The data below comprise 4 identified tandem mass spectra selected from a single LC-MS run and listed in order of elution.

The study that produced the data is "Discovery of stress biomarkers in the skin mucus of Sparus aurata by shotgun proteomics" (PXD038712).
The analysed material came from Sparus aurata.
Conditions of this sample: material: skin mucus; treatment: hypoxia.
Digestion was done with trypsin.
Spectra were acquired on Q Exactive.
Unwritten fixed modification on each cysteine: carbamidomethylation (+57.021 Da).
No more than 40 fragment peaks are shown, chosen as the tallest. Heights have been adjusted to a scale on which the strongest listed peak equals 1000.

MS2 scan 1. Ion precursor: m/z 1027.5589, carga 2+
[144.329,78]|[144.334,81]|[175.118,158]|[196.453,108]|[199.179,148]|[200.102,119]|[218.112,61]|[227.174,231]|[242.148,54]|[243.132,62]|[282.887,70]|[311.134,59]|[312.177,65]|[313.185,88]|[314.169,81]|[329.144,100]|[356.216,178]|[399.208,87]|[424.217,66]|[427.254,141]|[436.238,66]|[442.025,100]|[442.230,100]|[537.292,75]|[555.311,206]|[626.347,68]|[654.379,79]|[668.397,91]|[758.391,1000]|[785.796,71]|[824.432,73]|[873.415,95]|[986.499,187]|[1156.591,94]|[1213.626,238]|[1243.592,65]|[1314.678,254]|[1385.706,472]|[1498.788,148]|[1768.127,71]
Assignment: LLEAQIATGGIIDPVYSHR with an M+1 precursor
Posterior probability: 99%
Elemental formula: C92H149N25O28
Monoisotopic mass: 2052.1004 Da
Protein: Epiplakin 1 (EPPK1, A0A671YTV5)
Annotation: y1 175.118; y2 312.177; y3 399.208; y6 758.391; y7 873.415; y8 986.499; y11 1213.626; y12 1314.678; y13 1385.706; y14 1498.788; b2 227.174; b3 356.216; b4 427.254; b5 555.311; b6 668.397; a2 199.179; internal-AQ 200.102; internal-QI 242.148; internal-LE 243.132; internal-EAQ-H2O 311.134; internal-AQI 313.185; internal-LEA 314.169; internal-EAQ 329.144; internal-LEAQ 442.230

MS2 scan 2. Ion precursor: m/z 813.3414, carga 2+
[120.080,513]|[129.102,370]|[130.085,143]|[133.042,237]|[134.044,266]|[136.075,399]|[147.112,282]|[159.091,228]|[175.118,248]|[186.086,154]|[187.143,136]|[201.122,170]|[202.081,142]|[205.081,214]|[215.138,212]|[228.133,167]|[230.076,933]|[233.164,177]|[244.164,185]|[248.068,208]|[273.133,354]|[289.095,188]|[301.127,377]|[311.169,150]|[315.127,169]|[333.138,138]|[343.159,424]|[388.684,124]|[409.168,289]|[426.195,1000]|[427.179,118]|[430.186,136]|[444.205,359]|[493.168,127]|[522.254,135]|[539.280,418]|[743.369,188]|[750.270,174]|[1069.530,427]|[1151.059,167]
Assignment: DNLTLWTSDSCQAD
Posterior probability: 99%
Elemental formula: C66H100N18O28S
Monoisotopic mass: 1624.6675 Da
Protein: 14-3-3 domain-containing protein (ywhaz, A0A671TNW1)
Position in protein: 224-237
Annotation: y1 134.044; y2 205.081; y3 333.138; y4 493.168; b2 230.076; b3 343.159; b4 444.205; b6 743.369; y3-H2O 315.127; b4-H2O 426.195; b4-NH3 427.179; b5-H2O 539.280; a2 202.081; internal-LT-CO 187.143; internal-LT 215.138; internal-NL 228.133; internal-SC 248.068; internal-CQ 289.095; immonium C(cam) 133.042; immonium W 159.091

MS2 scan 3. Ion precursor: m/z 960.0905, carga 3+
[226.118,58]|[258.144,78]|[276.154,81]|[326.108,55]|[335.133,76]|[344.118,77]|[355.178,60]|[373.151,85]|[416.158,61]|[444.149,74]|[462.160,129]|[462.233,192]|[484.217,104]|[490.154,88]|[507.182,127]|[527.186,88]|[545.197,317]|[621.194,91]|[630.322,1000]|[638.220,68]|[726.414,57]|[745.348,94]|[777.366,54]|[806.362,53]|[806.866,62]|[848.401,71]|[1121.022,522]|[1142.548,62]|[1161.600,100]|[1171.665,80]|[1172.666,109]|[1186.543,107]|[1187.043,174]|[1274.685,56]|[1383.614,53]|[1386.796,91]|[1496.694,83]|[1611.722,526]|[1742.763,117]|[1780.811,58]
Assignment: GDGNYMPQEDDWDRDLLLDPAWEK
Posterior probability: 90%
Elemental formula: C126H180N32O44S
Monoisotopic mass: 2877.2552 Da
Protein: Actinin, alpha 1 (ACTN1, A0A671YBY3)
Position in protein: 8-31
Annotation: y2 276.154; y3 462.233; y5 630.322; y6 745.348; y18++ 1121.022; y19++ 1186.543; b4 344.118; b5 507.182; b6 638.220; y2-H2O 258.144; b4-H2O 326.108; b5-NH3 490.154; b6-NH3 621.194; internal-PQ 226.118; internal-GNY 335.133; internal-PAW 355.178; internal-PAWE 484.217; y19++ isotope 1187.043

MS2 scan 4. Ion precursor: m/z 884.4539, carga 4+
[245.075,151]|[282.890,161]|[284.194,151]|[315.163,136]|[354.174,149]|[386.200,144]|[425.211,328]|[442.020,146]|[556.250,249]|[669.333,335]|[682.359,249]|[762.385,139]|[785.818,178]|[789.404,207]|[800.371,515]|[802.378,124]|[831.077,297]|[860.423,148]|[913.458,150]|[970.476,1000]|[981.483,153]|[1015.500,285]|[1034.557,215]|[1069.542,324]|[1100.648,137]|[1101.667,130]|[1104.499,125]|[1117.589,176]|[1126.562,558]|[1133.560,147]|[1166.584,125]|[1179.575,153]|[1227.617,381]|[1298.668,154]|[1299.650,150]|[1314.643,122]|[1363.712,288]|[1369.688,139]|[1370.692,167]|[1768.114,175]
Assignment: LAVSEVVH[Oxidation]QATLDVDEAGATAAAATGVGIMLMSYR with an M+1 precursor
Posterior probability: 90%
Elemental formula: C151H249N41O52S2
Monoisotopic mass: 3532.7542 Da
Protein: Thyroxine-binding globulin (LOC115581111, A0A671VW10)
Position in protein: 345-379
Annotation: y3 425.211; y4 556.250; y5 669.333; y6 800.371; y7 913.458; y8 970.476; y9 1069.542; y10 1126.562; y11 1227.617; y13 1369.688; b3 284.194; internal-DE 245.075; internal-ATAA 315.163; y13 isotope 1370.692